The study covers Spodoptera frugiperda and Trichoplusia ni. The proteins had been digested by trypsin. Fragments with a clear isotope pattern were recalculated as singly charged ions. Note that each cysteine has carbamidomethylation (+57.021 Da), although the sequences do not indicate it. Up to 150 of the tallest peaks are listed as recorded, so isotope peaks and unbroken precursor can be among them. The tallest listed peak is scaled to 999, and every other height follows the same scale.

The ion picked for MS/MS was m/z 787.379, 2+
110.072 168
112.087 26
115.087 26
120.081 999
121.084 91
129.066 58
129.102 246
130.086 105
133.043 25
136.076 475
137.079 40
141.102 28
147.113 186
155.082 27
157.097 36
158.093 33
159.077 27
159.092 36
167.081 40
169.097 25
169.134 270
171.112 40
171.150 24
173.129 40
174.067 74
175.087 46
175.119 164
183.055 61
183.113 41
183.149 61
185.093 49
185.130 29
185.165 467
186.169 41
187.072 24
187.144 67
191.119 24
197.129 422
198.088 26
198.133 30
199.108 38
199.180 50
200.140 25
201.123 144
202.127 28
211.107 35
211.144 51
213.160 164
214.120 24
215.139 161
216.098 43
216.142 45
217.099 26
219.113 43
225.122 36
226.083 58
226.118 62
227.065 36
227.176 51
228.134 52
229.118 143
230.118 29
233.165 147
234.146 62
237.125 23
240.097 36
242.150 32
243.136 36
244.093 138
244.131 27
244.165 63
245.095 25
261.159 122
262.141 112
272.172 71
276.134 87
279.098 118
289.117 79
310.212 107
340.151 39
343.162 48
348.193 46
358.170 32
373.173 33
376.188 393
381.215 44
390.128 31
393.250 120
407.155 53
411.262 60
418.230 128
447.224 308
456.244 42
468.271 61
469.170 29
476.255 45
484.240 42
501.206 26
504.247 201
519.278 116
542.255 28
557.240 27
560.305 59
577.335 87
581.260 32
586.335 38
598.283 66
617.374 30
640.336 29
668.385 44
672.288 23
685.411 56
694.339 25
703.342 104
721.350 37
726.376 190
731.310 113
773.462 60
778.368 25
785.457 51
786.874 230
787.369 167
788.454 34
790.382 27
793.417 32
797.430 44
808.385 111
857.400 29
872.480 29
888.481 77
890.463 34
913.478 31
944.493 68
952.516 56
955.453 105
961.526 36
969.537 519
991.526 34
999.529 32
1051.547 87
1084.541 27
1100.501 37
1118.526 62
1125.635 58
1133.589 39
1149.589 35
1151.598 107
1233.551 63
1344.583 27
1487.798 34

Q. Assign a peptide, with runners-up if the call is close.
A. LVQDYFSW(+15.99)TGVDK [fairly confident, 90%]

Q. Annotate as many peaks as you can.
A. 120.081 = imm F | 136.076 = imm Y | 185.165 = a2 | 129.102 = y1-H2O | 147.113 = y1 | 213.160 = b2 | 418.230 = y4 | 519.278 = y5 | 262.141 = y2 | 808.385 = y7 | 130.086 = y1-NH3 | 955.453 = y8 | 703.342 = y6-H2O | 121.084 = imm F isotope | 1233.551 = y10 | 1118.526 = y9 | 407.155 = int(QDY) | 343.162 = int(VQD) | 456.244 = b4 | 186.169 = a2 isotope | 137.079 = imm Y isotope | 721.350 = y6 | 1100.501 = y9-H2O | 159.092 = imm W | 373.173 = int(TGVD) | 244.131 = y2-H2O | 1344.583 = y11-NH3

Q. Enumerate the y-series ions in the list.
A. y1, y2, y4, y5, y6, y7, y8, y9 and y10.

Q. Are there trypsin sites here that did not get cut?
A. It has none.